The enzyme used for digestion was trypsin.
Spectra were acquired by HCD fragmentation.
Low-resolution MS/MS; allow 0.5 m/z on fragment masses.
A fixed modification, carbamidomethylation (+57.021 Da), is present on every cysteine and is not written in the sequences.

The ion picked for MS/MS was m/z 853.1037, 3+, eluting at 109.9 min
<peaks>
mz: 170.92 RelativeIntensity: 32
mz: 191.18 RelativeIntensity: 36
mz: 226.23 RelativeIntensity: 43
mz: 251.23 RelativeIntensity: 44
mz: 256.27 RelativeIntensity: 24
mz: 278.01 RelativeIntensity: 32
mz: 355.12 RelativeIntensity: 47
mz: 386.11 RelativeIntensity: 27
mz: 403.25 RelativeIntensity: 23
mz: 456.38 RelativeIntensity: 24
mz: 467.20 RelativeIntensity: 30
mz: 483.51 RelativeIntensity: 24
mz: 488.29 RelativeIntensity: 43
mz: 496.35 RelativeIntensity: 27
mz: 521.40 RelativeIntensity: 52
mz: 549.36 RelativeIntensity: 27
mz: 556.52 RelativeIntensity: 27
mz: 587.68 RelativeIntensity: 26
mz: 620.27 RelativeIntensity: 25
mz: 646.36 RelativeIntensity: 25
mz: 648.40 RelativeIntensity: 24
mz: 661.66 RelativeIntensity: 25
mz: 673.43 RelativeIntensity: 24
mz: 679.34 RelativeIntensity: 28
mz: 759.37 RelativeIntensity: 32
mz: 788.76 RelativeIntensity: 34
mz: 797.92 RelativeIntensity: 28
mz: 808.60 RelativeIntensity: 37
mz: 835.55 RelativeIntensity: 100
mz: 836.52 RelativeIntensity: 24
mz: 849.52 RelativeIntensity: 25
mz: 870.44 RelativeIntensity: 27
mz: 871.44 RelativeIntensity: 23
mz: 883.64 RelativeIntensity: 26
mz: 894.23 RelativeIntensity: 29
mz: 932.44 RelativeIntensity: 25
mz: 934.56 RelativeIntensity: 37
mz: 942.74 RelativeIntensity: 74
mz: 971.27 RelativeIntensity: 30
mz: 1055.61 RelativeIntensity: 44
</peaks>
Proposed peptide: LPEFDAVVALPGAETLGEQVAQM(ox)R - 0.90
Modified residues: oxidation on M23
Theoretical neutral mass: 2556.2894 Da
Precursor mass error: -0.0 ppm
Share of listed intensity explained: 22%
Bond coverage: 6 of 23
Taxon: Deinococcus radiodurans
Residues the ladder does not order: L1-A6, V7-A9, P11-L16, G17-Q19, A21-R24
Matched peaks:
521.40 → y4
620.27 → y5
673.43 → b6
808.60 → y15++
934.56 → y8
942.74 → b9
1055.61 → b10